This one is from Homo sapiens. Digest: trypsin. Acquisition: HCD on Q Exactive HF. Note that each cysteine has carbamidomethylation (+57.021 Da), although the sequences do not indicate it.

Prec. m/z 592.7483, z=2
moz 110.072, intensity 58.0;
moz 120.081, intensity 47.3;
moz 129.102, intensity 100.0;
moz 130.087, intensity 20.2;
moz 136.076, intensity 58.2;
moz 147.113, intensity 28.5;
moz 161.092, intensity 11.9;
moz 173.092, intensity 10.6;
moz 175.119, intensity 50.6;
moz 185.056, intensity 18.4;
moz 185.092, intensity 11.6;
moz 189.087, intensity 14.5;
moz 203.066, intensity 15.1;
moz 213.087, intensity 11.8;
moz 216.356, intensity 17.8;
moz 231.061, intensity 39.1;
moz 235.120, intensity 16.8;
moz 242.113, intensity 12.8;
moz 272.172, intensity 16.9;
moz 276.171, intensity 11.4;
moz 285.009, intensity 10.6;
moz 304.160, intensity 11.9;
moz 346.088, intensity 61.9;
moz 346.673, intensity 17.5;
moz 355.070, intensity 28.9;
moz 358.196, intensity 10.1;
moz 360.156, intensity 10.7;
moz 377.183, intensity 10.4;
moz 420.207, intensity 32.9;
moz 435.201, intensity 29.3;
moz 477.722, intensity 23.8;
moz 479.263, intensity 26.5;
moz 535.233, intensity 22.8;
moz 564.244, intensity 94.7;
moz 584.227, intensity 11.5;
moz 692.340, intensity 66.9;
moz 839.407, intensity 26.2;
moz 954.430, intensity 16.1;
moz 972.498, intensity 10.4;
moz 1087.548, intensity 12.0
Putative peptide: DDDFKEMER (0.99)
Chemical formula: C48H73N13O20S | Monoisotopic mass: 1183.4816 Da | Error: +0.4 ppm | Cleavages seen: 8 of 8 | From protein: Endophilin-A1 (SH3GL2, Q99962) | Measured neutral mass: 1183.482 Da | Specificity: one end was not made by the enzyme | Order taken from the database: none
Interpreted peaks:
moz 110.072, intensity 58.0, id ?;
moz 120.081, intensity 47.3, id F immonium;
moz 129.102, intensity 100.0, id ?;
moz 130.087, intensity 20.2, id ?;
moz 136.076, intensity 58.2, id ?;
moz 147.113, intensity 28.5, id ?;
moz 161.092, intensity 11.9, id ?;
moz 173.092, intensity 10.6, id ?;
moz 175.119, intensity 50.6, id y1;
moz 185.056, intensity 18.4, id ?;
moz 185.092, intensity 11.6, id ?;
moz 189.087, intensity 14.5, id ?;
moz 203.066, intensity 15.1, id a2;
moz 213.087, intensity 11.8, id ?;
moz 216.356, intensity 17.8, id ?;
moz 231.061, intensity 39.1, id b2;
moz 235.120, intensity 16.8, id ?;
moz 242.113, intensity 12.8, id ?;
moz 272.172, intensity 16.9, id ?;
moz 276.171, intensity 11.4, id internal-FK;
moz 285.009, intensity 10.6, id ?;
moz 304.160, intensity 11.9, id y2;
moz 346.088, intensity 61.9, id b3;
moz 346.673, intensity 17.5, id y5^2;
moz 355.070, intensity 28.9, id ?;
moz 358.196, intensity 10.1, id ?;
moz 360.156, intensity 10.7, id ?;
moz 377.183, intensity 10.4, id ?;
moz 420.207, intensity 32.9, id y6^2;
moz 435.201, intensity 29.3, id y3;
moz 477.722, intensity 23.8, id y7^2;
moz 479.263, intensity 26.5, id ?;
moz 535.233, intensity 22.8, id y8^2;
moz 564.244, intensity 94.7, id y4;
moz 584.227, intensity 11.5, id ?;
moz 692.340, intensity 66.9, id y5;
moz 839.407, intensity 26.2, id y6;
moz 954.430, intensity 16.1, id y7;
moz 972.498, intensity 10.4, id ?;
moz 1087.548, intensity 12.0, id ?